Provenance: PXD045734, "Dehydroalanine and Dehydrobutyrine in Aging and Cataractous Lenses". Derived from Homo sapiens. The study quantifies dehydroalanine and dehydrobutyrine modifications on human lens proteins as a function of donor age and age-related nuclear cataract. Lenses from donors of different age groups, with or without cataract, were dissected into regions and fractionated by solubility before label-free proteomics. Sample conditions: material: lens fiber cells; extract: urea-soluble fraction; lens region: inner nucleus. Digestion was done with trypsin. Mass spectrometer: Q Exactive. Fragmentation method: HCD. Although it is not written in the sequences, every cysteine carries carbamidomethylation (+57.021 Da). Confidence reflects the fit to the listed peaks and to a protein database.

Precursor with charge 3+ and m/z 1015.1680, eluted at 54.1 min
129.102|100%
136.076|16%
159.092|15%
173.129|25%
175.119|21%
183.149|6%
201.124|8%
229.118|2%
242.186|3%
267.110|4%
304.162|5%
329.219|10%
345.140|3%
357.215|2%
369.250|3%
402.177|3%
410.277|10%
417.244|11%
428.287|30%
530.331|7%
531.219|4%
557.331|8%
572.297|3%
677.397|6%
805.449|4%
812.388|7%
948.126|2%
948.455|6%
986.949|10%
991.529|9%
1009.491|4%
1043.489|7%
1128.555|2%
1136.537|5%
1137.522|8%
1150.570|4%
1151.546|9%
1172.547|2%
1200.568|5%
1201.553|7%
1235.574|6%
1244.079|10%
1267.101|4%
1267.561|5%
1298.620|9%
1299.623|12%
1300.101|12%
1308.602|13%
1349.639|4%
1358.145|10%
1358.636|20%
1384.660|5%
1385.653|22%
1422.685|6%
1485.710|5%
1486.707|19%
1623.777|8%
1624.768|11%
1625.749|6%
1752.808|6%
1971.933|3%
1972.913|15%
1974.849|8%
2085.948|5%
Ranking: {"SLKVESGAWIGYEHTSFCGQ[+0.9840]QFILER": "85%", "SLKVESGAWIGYEHTSFCGQQ[+0.9840]FILER": "10%"}
The doubt is over which residue is modified.
Calculated mass: 3042.4546 Da; Share of listed intensity explained: 71%; Bonds covered: 21 of 25; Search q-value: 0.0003; Protein: Beta-crystallin A3 (CRYBA1, P05813); Position in protein: 65-90; Taxon: Homo sapiens
Peaks accounted for for the first candidate: immonium Y at 136.076; immonium W at 159.092; a2 at 173.129; y1 at 175.119; b2 at 201.124; int VE at 229.118; int LK at 242.186; int EH at 267.110; y2 at 304.162; b3 at 329.219; int ESGA at 345.140; int KVE at 357.215; int SGAW at 402.177; b4-H2O at 410.277; y3 at 417.244; b4 at 428.287; y4 at 530.331; int YEHT at 531.219; b5 at 557.331; y5 at 677.397; y6 at 805.449; y13^2 at 812.388; y24^3 at 948.455; y16^2 at 986.949; y8 at 991.529; precursor-NH3^3 at 1009.491; y17^2 at 1043.489; y18^2 at 1136.537; y9 at 1151.546; y20^2 at 1200.568; y21-NH3^2 at 1235.574; y21^2 at 1244.079; y10 at 1298.620; y10 13C at 1299.623; y22-NH3^2 at 1300.101; y22^2 at 1308.602; y23-NH3^2 at 1349.639; y23^2 at 1358.145; y23^2 13C at 1358.636; y11 at 1385.653; y12 at 1486.707; y13 at 1623.777; y13 13C at 1624.768; y14 at 1752.808; y16 at 1972.913; y17 at 2085.948